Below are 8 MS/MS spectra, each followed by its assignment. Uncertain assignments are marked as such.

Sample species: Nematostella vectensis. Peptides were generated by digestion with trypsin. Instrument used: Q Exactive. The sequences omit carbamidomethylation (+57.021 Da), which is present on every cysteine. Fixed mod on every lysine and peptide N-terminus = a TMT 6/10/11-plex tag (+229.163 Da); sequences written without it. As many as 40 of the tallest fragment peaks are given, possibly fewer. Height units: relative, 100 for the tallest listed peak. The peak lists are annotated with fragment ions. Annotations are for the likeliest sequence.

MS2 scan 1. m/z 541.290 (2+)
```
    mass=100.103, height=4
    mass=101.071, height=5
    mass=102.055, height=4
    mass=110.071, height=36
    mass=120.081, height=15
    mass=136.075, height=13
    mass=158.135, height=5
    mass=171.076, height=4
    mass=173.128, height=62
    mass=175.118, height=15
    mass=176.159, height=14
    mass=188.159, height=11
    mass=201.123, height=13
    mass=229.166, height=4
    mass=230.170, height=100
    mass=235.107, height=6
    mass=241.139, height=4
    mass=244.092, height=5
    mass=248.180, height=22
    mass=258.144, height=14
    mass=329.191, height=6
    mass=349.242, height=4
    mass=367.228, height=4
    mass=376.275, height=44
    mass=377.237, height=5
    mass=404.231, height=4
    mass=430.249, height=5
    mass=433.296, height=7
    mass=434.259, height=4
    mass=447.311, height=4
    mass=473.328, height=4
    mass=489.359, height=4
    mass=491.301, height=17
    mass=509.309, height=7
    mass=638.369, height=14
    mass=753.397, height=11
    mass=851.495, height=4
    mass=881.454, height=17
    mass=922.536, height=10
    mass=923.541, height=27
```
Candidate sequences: unidentified

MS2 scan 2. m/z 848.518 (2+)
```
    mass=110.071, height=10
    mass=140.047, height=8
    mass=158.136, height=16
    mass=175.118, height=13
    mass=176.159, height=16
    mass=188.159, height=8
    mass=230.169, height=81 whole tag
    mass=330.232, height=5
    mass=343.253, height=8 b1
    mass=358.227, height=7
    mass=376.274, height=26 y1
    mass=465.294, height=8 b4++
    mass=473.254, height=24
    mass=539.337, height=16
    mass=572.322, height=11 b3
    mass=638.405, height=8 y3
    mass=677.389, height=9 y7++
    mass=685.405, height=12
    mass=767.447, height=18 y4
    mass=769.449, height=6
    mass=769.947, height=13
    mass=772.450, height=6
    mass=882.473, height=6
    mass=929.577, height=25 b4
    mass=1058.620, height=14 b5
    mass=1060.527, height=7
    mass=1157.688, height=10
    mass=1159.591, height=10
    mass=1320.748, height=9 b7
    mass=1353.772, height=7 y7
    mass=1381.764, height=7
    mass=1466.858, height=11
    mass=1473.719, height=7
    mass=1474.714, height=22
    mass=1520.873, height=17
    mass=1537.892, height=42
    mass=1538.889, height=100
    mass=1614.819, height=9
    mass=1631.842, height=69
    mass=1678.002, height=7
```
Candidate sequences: {"LNDKEYVK": "low", "LNDKEVYK": "very low"}
These differ by one swap of neighbours.

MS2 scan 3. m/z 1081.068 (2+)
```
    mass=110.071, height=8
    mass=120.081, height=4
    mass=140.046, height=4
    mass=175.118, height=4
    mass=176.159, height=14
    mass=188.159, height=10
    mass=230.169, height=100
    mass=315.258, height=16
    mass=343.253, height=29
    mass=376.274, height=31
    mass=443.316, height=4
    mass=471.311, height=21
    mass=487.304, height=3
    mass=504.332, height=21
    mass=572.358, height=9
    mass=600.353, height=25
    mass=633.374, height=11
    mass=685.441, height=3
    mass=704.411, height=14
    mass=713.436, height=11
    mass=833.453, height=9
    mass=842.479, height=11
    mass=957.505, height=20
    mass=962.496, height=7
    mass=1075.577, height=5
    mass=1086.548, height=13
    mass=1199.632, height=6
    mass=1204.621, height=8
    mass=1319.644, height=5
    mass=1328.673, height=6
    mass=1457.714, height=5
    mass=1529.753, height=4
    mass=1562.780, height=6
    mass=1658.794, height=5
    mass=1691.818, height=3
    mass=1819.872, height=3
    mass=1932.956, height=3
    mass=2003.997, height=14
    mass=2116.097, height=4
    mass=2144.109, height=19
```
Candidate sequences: not identified

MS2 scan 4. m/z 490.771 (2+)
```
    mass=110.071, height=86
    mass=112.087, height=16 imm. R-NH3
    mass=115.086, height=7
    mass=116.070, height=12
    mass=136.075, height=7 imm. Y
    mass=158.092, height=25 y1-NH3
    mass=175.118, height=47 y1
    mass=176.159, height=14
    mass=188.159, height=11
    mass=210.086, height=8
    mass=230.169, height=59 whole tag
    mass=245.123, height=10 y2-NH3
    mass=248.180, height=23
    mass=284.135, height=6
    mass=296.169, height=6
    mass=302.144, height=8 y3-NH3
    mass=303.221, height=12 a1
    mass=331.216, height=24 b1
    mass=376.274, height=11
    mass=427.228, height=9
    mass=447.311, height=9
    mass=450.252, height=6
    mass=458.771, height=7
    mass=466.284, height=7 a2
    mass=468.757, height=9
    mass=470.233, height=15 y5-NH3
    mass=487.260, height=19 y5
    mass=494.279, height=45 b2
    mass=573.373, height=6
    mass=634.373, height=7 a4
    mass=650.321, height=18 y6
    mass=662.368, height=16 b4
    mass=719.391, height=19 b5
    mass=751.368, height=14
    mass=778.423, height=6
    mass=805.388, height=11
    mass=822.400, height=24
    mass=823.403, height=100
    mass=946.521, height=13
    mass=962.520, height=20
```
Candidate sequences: {"TYPAGSR": "fairly high"}
Chemical formula: C40[13C]4H70N11[15N]O13
Explained intensity: 46%
From protein: Phosphoinositide phospholipase C (NEMVEDRAFT_v1g114299, A7SDH9)
Species: Nematostella vectensis

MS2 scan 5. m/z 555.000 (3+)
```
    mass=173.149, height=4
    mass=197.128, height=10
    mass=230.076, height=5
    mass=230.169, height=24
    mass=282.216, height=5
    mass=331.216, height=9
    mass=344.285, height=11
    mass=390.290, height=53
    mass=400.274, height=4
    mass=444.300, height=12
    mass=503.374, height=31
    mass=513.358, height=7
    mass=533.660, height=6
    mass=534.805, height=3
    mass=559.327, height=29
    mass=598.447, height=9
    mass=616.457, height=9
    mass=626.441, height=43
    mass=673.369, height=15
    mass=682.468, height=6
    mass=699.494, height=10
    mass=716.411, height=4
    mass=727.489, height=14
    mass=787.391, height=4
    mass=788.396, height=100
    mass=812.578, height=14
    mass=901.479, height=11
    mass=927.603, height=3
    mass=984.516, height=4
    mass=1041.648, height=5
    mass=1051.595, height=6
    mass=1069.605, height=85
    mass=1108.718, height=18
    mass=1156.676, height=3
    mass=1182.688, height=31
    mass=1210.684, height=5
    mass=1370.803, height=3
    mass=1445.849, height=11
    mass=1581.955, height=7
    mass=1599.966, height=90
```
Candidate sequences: no reliable match

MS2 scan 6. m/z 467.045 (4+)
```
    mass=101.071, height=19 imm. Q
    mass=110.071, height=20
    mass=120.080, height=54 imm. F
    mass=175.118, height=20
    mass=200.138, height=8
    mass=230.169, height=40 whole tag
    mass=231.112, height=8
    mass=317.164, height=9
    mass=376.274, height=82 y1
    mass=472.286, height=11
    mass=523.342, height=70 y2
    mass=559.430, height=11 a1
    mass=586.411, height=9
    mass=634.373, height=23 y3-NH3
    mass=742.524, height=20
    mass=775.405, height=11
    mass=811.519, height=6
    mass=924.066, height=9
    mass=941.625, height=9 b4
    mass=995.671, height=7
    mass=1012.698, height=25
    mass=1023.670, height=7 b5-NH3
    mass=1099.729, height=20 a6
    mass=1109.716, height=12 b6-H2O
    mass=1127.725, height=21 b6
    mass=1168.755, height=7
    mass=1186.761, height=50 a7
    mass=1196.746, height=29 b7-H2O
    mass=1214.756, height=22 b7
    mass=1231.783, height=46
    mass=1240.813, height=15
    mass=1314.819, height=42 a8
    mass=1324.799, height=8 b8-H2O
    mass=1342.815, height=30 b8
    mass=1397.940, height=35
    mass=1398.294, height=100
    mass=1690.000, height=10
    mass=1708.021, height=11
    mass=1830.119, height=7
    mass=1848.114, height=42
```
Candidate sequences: {"KRPTVSSQFK": "low", "RPKTTATQFK": "very low"}
More than one sequence is compatible with the scan.

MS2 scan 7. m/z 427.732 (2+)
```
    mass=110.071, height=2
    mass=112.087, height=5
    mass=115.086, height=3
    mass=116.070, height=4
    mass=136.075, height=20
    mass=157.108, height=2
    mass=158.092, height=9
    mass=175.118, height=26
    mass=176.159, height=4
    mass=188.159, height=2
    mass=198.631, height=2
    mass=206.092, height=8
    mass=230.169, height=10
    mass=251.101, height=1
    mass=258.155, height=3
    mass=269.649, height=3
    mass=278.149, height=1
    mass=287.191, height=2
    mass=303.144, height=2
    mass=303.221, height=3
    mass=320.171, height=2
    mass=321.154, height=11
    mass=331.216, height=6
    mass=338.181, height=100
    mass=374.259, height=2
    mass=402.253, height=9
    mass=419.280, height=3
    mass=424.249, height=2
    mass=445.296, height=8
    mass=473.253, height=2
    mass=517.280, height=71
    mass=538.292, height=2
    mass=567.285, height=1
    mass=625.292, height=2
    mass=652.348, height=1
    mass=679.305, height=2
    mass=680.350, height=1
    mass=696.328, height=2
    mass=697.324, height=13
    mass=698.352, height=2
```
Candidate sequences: no peptide assigned

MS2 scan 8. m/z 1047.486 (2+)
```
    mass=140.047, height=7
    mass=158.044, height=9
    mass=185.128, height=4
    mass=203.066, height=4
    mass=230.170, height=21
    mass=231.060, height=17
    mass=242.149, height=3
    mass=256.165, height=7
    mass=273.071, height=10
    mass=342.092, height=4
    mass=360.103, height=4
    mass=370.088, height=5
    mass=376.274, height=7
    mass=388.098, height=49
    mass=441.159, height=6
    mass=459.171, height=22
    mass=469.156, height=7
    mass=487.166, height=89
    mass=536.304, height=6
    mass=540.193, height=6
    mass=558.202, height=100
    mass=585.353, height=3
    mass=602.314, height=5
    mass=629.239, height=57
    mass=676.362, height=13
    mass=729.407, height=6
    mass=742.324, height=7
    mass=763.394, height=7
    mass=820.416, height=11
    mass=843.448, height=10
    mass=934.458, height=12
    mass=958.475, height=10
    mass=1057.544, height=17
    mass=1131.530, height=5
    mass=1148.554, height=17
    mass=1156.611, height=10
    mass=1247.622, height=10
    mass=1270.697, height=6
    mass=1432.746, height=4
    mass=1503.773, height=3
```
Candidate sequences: not identified